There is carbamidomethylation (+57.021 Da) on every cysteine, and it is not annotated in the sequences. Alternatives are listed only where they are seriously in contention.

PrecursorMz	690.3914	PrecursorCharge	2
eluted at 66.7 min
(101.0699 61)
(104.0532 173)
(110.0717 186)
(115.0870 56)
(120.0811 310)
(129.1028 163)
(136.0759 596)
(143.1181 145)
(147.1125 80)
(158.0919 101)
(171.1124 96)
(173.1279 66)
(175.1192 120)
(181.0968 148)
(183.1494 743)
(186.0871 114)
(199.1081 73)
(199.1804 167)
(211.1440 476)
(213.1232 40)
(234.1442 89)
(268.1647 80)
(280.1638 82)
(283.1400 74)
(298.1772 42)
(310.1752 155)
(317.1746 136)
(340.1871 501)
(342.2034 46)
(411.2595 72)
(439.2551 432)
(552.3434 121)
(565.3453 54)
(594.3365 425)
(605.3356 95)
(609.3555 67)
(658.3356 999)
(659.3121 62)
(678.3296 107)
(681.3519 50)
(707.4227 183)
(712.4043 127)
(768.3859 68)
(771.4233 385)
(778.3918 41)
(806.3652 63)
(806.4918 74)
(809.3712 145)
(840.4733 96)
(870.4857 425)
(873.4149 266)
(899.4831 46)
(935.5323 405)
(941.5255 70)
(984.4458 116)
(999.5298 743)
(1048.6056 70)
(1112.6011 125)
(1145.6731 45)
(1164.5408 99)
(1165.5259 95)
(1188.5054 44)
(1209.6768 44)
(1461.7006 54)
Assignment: GIPIEVLPM[+15.9949]AAPR (secure, 99%)
Monoisotopic mass: 1378.7643 Da | Precursor mass error: +2.9 ppm | Matched intensity: 50% | Protein match: Ribose-5-phosphate isomerase (SMACR_12866, A0A8S8ZPQ9) | Taxon: Sordaria macrospora | Stretches of unproven order: G1-I2, P8-P12
Interpreted peaks:
658.3356 → y6
999.5298 → y9
340.1871 → PIE internal
439.2551 → PIEV internal
870.4857 → y8
594.3365 → y6-CH4SO
935.5323 → y9-CH4SO
771.4233 → y7
707.4227 → y7-CH4SO
104.0532 → imm. M
143.1181 → a2
1112.6011 → y10
175.1192 → y1
158.0919 → y1-NH3
171.1124 → b2
605.3356 → y11++
268.1647 → b3
806.4918 → y8-CH4SO
609.3555 → b6
342.2034 → IEV internal
1145.6731 → y11-CH4SO
1209.6768 → y11

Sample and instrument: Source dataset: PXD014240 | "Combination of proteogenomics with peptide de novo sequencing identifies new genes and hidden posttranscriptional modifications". The analysed material came from Sordaria macrospora. Sample details: strain: R19027 (wild type); genotype: wild type; genome: PRJNA391581; material: mycelium; time: 7 days; medium: BMM liquid medium; method: trypsin digestion, pH 8. The protein sample was treated with trypsin for digestion.